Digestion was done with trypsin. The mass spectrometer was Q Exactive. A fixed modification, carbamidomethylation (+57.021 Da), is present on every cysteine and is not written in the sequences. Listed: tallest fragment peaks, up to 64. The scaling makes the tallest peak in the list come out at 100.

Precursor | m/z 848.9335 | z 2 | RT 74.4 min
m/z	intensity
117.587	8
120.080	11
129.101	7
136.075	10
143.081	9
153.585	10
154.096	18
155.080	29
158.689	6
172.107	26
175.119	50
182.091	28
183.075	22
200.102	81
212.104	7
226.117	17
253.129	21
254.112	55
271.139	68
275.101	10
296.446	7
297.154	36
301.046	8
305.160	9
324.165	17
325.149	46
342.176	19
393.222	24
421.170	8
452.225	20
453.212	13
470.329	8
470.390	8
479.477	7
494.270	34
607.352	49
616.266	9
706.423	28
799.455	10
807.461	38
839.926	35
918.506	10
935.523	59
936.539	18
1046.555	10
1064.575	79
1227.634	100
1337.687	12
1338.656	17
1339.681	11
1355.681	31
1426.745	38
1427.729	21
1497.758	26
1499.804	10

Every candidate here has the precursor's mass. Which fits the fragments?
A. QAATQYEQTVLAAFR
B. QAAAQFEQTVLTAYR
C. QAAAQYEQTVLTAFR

Option C, QAAAQYEQTVLTAFR. Matched ions (b and y): 6 for A, 8 for B and 15 for C.

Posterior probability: 0.99
Matched peaks: 120.080: F immonium; 136.075: Y immonium; 143.081: AA internal; 172.107: a2; 175.119: y1; 182.091: b2-H2O; 183.075: b2-NH3; 200.102: b2; 253.129: b3-H2O; 254.112: b3-NH3; 271.139: b3; 305.160: y2-NH3; 324.165: b4-H2O; 325.149: b4-NH3; 342.176: b4; 393.222: y3; 421.170: QYE internal; 452.225: b5-H2O; 453.212: b5-NH3; 494.270: y4; 607.352: y5; 616.266: b6-NH3; 706.423: y6; 807.461: y7; 839.926: p-H2O²⁺; 918.506: y8-NH3; 935.523: y8; 1046.555: y9-H2O; 1064.575: y9; 1227.634: y10; 1337.687: y11-H2O; 1338.656: y11-NH3; 1355.681: y11; 1426.745: y12; 1497.758: y13